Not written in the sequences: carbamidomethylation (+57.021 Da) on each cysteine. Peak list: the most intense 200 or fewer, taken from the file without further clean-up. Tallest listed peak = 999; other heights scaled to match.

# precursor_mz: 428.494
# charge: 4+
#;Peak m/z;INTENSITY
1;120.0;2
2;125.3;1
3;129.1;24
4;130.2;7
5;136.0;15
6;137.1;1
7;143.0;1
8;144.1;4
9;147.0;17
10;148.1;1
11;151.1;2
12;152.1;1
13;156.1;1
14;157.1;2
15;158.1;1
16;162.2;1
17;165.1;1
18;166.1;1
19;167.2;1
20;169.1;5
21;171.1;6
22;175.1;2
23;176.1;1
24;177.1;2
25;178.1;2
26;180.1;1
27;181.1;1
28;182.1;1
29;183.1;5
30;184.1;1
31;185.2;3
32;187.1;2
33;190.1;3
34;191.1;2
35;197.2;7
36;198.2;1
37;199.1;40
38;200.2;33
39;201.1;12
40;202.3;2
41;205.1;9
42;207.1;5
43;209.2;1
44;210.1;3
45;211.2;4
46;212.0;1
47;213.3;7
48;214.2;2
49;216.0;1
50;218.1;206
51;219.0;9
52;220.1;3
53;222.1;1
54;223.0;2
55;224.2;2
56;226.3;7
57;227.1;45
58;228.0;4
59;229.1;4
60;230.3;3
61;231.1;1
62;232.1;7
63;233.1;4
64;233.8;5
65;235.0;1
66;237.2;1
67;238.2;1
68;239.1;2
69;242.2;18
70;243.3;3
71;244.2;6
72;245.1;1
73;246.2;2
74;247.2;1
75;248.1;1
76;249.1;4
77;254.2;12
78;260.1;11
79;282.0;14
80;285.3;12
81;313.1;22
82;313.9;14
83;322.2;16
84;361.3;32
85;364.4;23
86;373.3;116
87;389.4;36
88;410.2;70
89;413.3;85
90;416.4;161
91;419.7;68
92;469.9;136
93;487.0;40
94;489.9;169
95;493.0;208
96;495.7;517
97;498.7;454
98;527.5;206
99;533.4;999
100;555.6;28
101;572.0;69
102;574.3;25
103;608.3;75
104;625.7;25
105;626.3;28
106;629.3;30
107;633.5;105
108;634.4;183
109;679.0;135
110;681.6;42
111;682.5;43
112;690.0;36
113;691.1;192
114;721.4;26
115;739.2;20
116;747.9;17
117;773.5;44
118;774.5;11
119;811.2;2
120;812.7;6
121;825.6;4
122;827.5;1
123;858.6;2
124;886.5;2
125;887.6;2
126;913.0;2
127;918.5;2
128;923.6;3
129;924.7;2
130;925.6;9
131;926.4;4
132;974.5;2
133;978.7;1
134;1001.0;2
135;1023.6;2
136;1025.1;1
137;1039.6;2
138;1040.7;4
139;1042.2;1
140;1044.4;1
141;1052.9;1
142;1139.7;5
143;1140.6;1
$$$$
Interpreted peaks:
* 218.1 = y_2
* 574.3 = y_5
* 413.3 = y_7(2+)
* 469.9 = y_8(2+)
* 572.0 = y_10(2+)
* 629.3 = y_11(2+)
* 679.0 = y_12(2+)
* 495.7 = y_13(3+)
* 533.4 = y_14(3+)
* 227.1 = b_2
* 626.3 = b_6
* 773.5 = b_7
* 633.5 = b_11(2+)
* 690.0 = b_12(2+)
* 498.7 = b_13(3+)
* 129.1 = y_1-18
* 608.3 = b_6-18
* 199.1 = a_2
* 489.9 = y_13-18(3+) or y_13-17(3+)
* 774.5 = b_7+i
Suggested sequence: ILKVDGFLNHQIDAK
Posterior probability: 99%
Could also be: n/a
Bonds covered: 12 of 14
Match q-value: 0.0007
Source protein: Xanthine phosphoribosyltransferase (xpt, A6QE68)
Precursor neutral mass: 1709.947 Da
Order not fixed by the main ion series: N9-H10, A14-K15

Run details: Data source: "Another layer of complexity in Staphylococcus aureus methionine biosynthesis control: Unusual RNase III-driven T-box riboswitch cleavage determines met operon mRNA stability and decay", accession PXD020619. The sample derives from Staphylococcus aureus subsp. aureus str. Newman. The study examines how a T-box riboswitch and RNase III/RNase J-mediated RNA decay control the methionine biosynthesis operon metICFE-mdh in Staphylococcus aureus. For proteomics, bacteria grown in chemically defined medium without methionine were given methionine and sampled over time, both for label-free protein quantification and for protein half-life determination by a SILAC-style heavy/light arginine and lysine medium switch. Sample details: strain: Newman; material: cells; medium: chemically defined medium without methionine; treatment: methionine addition after methionine deprivation; dose: 10 mM methionine. For digestion, trypsin was used. The fragment scans are low resolution (about ±0.5 m/z).